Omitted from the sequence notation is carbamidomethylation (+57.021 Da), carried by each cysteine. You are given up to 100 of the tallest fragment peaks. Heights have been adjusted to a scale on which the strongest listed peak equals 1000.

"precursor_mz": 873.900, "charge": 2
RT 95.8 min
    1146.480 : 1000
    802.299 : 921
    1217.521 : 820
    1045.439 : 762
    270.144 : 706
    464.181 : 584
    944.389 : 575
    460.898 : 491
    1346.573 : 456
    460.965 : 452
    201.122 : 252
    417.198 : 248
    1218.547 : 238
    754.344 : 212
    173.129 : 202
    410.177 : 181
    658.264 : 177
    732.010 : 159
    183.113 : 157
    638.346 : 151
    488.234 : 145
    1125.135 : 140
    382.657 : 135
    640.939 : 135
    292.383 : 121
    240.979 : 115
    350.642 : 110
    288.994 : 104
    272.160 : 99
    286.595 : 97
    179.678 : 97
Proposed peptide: ISSIQ[+0.9840]ATTAAGSGHPTSC
Confidence in the match: high
Other possibilities: none found
Molecular formula: C70H115N21O29S
Intensity explained: 68%
Protein: Transketolase (TKT, P29401)
Observed mass: 1745.785 Da
Residues the ladder does not order: I1-S2, S3-I4, G11-S12, G13-H14, P15-C18
Ions assigned:
a2: 173.13
b2-H2O: 183.11
b2: 201.12
b3-H2O: 270.14
int(SSIQ[+0.9840]): 417.20
y4: 464.18
y6: 658.26
y8: 802.30
y10: 944.39
y11: 1045.44
y12: 1146.48
y13: 1217.52
y14: 1346.57

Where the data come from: The sample derives from Homo sapiens. Recorded for this sample: strain: U2OS; material: whole cell lysate; method: SILAC (light vs heavy arginine), Q Exactive Top10 DDA. Fragmentation by HCD.